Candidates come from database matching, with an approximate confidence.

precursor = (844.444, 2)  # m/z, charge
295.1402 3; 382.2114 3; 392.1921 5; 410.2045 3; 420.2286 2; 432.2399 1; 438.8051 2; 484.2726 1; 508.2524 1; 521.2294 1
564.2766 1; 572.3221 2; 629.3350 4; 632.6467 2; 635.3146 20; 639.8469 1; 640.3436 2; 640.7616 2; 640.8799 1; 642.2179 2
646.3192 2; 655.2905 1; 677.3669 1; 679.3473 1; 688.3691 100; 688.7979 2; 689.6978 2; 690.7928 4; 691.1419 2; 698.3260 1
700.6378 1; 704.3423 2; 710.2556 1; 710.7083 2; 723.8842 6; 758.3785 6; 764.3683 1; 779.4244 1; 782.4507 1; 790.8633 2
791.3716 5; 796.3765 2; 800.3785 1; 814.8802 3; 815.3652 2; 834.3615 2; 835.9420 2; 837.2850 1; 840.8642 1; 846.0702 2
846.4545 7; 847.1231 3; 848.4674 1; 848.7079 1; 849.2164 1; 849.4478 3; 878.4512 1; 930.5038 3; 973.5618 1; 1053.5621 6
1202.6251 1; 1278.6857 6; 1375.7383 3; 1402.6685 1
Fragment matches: 572.3221 (y6), 629.3350 (y7 +G), 758.3785 (y8 +E), 1053.5621 (y11 +PVV), 1278.6857 (y14 +PGA), 639.8469 (y14++), 1375.7383 (y15 +P), 688.3691 (y15++), 723.8842 (y16++ +A), 410.2045 (b5), 564.2766 (b7 +PG), 635.3146 (b8 +A), 930.5038 (b11 +PVV), 420.2286 (y9-H2O++), 295.1402 (b4-H2O), 392.1921 (b5-H2O), 382.2114 (a5), 835.9420 (precursor-NH3++), 640.3436 (y14++ iso1)
Best candidate: GPSAPPGAPVVEGPAAGTR (highly likely, 90%)
Matched intensity: 68%; Bond coverage: 8 of 18; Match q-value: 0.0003; Protein: Gag-pol (Q9N1T7); Precursor neutral mass: 1686.873 Da; Order not fixed by the main ion series: G1-S3, P6-G7, P9-V11, P14-R19

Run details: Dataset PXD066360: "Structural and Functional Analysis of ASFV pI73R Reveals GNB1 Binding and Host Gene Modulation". Sample source (organism): Sus scrofa domesticus. The sample: strain: WSL (wild boar lung cell line); material: cells; genotype: overexpression of ASFV pI73R-GFP. Peptides were generated by digestion with trypsin. Instrument | timsTOF Pro.